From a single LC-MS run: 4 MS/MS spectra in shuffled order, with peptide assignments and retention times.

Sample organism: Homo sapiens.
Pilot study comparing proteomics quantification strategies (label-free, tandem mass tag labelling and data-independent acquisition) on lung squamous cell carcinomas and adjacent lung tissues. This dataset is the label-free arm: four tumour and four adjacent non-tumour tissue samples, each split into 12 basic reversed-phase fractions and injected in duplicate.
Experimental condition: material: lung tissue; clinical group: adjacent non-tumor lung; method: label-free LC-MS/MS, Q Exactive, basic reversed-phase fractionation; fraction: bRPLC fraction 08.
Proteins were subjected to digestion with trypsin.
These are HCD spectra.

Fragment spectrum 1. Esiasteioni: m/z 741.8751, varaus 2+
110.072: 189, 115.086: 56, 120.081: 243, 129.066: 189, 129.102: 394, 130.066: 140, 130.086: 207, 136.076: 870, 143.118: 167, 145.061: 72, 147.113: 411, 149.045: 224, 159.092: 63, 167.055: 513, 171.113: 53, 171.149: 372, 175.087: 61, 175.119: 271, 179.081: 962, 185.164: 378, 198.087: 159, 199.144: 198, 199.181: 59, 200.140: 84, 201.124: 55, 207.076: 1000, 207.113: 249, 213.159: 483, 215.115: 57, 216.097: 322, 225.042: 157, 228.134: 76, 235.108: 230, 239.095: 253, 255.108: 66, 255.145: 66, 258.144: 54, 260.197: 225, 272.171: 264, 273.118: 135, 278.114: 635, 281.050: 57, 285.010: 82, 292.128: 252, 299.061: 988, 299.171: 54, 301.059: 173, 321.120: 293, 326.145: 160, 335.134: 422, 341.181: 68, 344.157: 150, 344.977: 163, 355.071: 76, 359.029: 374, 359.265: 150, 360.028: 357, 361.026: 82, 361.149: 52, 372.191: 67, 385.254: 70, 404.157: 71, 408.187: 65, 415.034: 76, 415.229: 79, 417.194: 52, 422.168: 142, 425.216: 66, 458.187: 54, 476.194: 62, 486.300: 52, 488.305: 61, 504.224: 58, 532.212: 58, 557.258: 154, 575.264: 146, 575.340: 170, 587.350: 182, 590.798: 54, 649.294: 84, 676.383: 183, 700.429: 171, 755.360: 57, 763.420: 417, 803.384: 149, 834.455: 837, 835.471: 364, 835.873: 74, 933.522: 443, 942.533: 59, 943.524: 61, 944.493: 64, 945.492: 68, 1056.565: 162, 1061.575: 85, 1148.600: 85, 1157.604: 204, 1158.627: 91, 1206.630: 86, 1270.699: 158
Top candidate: [Carbamyl]-YAGSQVASTSEVLK (confidence 0.99)
Fragment assignments:
129.102,y1-H2O
130.086,y1-NH3
136.076,Imm-Y
147.113,y1
179.081,a1
198.087,int. AGS-H2O
207.076,b1
216.097,int. AGS
255.108,int. GSQ-H2O
258.144,int. VAS
260.197,y2
273.118,int. GSQ
278.114,b2
299.171,int. QVA
335.134,b3
344.157,int. AGSQ
359.265,y3
372.191,int. GSQV
404.157,b4-H2O
417.194,int. TSEV
422.168,b4
488.305,y4
532.212,b5-H2O
575.340,y5
649.294,b6
676.383,y6
763.420,y7
834.455,y8
933.522,y9
1061.575,y10
1148.600,y11
Recorded at 31.9 min

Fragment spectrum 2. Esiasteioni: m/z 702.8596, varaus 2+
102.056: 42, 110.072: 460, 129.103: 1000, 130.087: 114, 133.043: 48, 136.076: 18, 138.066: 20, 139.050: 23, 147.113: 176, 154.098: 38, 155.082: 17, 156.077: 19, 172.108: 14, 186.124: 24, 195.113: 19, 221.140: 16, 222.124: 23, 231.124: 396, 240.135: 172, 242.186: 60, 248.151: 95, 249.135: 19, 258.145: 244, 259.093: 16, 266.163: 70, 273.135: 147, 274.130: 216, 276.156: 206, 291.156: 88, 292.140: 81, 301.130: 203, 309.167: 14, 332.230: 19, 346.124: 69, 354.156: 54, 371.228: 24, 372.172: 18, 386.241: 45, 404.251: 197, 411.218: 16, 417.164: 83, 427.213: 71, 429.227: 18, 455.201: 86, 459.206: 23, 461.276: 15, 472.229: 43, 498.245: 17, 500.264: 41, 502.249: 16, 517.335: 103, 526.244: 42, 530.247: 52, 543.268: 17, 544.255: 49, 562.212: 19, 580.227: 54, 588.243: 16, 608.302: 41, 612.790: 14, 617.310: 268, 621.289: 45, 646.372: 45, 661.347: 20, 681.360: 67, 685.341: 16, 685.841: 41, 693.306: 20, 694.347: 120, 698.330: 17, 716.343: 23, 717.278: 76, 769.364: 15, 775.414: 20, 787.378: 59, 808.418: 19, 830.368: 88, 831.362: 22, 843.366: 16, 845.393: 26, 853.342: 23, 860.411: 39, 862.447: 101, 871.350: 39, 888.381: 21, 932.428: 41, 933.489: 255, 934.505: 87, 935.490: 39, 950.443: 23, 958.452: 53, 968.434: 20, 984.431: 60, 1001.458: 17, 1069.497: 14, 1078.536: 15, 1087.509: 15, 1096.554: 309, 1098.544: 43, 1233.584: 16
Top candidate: [Carbamyl]-KHYASEEIKEK (confidence 0.99)
Fragment assignments:
102.056,Imm-E
110.072,Imm-H
129.103,y1-H2O
130.087,y1-NH3
136.076,Imm-Y
147.113,y1
172.108,b1
242.186,int. IK
258.145,y2-H2O
259.093,int. EE
273.135,int. HY-CO
276.156,y2
291.156,b2-H2O
292.140,b2-NH3
301.130,int. HY
309.167,b2
346.124,int. SEE
371.228,int. EIK
386.241,y3-H2O
404.251,y3
417.164,int. ASEE
455.201,b3-NH3
459.206,int. SEEI
472.229,b3
517.335,y4
526.244,b4-NH3
543.268,b4
608.302,y10-H2O^2
617.310,y10^2
621.289,b10-NH3^2
646.372,y5
694.347,precursor-NH3^2
775.414,y6
862.447,y7
871.350,b7-NH3
888.381,b7
933.489,y8
984.431,b8-NH3
1001.458,b8
1078.536,y9-H2O
1096.554,y9
Recorded at 15.5 min

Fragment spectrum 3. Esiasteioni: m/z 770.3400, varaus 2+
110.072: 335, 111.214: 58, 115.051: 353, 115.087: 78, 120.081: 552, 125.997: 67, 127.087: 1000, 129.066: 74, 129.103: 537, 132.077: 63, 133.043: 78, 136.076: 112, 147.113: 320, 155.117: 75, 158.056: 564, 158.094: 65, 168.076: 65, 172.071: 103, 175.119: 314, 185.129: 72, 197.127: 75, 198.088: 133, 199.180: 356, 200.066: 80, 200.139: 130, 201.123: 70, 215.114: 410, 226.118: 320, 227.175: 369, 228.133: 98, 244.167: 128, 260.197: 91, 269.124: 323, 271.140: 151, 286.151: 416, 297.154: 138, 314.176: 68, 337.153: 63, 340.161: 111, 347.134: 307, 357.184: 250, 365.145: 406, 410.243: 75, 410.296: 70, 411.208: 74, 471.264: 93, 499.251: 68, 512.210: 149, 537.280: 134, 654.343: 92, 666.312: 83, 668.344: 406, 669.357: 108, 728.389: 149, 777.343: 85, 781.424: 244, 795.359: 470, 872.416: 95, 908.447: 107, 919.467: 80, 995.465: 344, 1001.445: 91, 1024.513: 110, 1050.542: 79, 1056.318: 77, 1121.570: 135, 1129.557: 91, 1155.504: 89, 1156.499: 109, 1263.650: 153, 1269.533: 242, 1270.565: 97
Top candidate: [Carbamyl]-NINC[Carbamidomethyl]SIEESFQR (confidence 0.90)
Fragment assignments:
120.081,Imm-F
133.043,Imm-C(cam)
158.056,b1
158.094,y1-NH3
175.119,y1
271.140,b2
286.151,y2-NH3
357.184,a3
537.280,y4
666.312,y5
777.343,y6-H2O
795.359,y6
908.447,y7
995.465,y8
1155.504,y9
1156.499,y9 isotope
1269.533,y10
Recorded at 42.7 min

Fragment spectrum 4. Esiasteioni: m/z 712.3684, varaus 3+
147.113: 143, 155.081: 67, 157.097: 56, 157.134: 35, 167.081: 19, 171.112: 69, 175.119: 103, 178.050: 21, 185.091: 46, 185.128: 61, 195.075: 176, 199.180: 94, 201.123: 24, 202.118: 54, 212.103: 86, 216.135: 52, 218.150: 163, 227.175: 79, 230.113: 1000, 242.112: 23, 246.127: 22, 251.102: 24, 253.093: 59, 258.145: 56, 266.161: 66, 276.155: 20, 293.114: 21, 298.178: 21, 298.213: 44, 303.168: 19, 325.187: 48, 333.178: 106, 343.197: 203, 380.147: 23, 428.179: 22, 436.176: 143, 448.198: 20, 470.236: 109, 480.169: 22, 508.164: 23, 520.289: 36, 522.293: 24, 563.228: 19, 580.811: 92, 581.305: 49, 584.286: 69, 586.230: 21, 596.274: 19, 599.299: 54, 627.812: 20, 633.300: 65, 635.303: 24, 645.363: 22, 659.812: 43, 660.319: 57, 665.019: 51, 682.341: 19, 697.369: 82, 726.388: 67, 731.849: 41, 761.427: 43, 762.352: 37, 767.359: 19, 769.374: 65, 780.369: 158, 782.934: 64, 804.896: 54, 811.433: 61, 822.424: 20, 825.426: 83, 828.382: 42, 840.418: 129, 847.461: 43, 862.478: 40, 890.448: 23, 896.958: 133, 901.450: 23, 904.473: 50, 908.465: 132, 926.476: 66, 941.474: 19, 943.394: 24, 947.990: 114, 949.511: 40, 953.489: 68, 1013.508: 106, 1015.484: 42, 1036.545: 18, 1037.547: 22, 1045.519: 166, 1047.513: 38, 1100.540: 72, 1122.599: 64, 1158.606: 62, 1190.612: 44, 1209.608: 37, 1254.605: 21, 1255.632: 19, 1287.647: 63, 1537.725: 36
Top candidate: TQILAASYELHKFYHDAK (confidence 0.99)
Fragment assignments:
147.113,y1
157.134,int. LA-CO
185.128,int. LA
199.180,int. IL-CO
201.123,y2-NH3
202.118,a2
212.103,b2-H2O
218.150,y2
227.175,int. IL
230.113,b2
251.102,int. SY
253.093,int. HD
266.161,int. HK
293.114,int. YE
298.213,int. ILA
325.187,b3-H2O
333.178,y3
343.197,b3
380.147,int. SYE
448.198,int. FYH
470.236,y4
563.228,int. FYHD
633.300,y5
762.352,y6-H2O
769.374,y12^2
780.369,y6
804.896,y13^2
840.418,y14^2
890.448,y7-H2O
896.958,y15^2
908.465,y7
953.489,y16^2
1045.519,y8
1158.606,y9
1287.647,y10
Recorded at 26.2 min